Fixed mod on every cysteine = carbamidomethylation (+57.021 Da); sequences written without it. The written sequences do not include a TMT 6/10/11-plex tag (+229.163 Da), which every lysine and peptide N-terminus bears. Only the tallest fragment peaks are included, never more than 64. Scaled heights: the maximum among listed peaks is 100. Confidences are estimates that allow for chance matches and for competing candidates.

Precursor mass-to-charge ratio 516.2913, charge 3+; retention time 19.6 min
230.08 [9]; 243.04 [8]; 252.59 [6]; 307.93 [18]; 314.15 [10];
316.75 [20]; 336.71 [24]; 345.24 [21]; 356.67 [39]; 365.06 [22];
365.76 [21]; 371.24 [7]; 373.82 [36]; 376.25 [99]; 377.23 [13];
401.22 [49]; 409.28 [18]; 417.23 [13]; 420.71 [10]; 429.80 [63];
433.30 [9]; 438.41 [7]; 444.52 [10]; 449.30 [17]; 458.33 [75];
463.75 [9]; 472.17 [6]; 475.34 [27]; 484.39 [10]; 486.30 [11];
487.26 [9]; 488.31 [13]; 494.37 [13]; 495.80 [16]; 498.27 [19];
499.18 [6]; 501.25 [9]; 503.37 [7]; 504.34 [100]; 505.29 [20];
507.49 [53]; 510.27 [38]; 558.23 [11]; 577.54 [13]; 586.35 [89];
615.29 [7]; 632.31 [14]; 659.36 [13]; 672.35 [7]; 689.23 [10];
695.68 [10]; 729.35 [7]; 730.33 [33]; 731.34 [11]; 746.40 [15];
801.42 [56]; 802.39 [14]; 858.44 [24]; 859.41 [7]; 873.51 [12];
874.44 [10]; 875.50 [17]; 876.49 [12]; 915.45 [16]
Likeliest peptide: SASPSAAGGQQK [99%]
Calculated monoisotopic mass: 1545.8517 Da
Mass error: +0.3 ppm
Cleavages seen: 9 of 11
Source protein: Zinc finger protein 800 (Znf800, Q0VEE6)
Residues: 458-469
Protein's organism: Mus musculus
Residues whose order the peaks leave open: S1-S3
Labelled peaks: 504.34 [y2], 376.25 [y1], 586.35 [b11++], 458.33 [b9++], 429.80 [b8++], 801.42 [b7], 401.22 [b7++], 356.67 [b6-H2O++], 510.27 [precursor-H2O+++], 373.82 [y5++], 730.33 [b6], 475.34 [b3], 858.44 [b8], 365.76 [b6++], 345.24 [y4++], 505.29 [y2 M+1], 316.75 [y3++], 409.28 [y6++], 449.30 [b9-H2O++], 915.45 [b9], 746.40 [y5], 632.31 [y3], 802.39 [b7 M+1], 488.31 [y8++], 377.23 [y1 M+1], 659.36 [b5], 731.34 [b6 M+1], 486.30 [y2-H2O], 420.71 [b8-H2O++], 859.41 [b8 M+1], 729.35 [y5-NH3], 672.35 [y4-NH3], 371.24 [b2-NH3], 252.59 [y2++]

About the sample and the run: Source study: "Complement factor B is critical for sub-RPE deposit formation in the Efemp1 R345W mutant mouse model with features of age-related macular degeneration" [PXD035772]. Taxonomy: Mus musculus. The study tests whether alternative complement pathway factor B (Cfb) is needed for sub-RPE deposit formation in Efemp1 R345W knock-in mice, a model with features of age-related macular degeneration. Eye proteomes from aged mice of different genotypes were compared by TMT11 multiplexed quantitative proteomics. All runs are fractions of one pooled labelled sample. The protease used was trypsin. Mass spectrometer Orbitrap Fusion Lumos, fragmentation CID. MS2 resolution: low (0.5 m/z tolerance).